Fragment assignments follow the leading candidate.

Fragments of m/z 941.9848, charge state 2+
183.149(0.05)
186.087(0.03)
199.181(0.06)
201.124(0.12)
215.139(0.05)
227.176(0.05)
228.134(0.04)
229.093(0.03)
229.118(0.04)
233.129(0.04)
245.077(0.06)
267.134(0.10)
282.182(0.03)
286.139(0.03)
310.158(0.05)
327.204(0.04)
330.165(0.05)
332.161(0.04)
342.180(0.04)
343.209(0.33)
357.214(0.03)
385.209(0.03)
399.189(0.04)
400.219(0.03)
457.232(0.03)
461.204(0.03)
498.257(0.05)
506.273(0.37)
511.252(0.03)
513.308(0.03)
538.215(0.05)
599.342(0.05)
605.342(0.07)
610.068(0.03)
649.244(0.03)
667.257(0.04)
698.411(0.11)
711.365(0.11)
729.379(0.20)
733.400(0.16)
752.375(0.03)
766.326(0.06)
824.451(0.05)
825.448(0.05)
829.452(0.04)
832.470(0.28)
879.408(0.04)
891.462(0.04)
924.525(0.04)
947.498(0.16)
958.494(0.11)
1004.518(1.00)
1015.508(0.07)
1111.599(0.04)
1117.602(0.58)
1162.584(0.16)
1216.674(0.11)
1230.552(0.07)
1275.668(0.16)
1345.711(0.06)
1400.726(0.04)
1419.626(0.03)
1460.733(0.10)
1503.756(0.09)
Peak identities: 267.134 -> y_2 | 357.214 -> b_3 | 599.342 -> b_5 | 698.411 -> b_6 | 752.375 -> b_13^2 | 829.452 -> b_7 | 958.494 -> b_8 | 1015.508 -> b_9 | 1162.584 -> b_10 | 1275.668 -> b_11 | 1503.756 -> b_13
Proposed peptide: KLDEIVMEGFLNNLTF
How sure: 0.99
Also possible: none
Modified residues: none | Chemical formula: C86H135N19O26S | Error: +0.2 ppm | Backbone bonds with an ion: 10 of 15 | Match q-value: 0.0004 | Observed mass: 1881.955 Da | Peptide ends: one end was not made by the enzyme | Residues whose order the peaks leave open: K1-D3, E4-I5, T15-F16

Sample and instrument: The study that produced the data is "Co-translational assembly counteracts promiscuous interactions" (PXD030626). The sample was taken from Saccharomyces cerevisiae. Recorded for this sample: material: affinity pull-down eluate. enzyme=trypsin. Source instrument: Orbitrap Fusion Lumos. Fragment m/z values are singly charged equivalents where a charge could be assigned, and as recorded otherwise.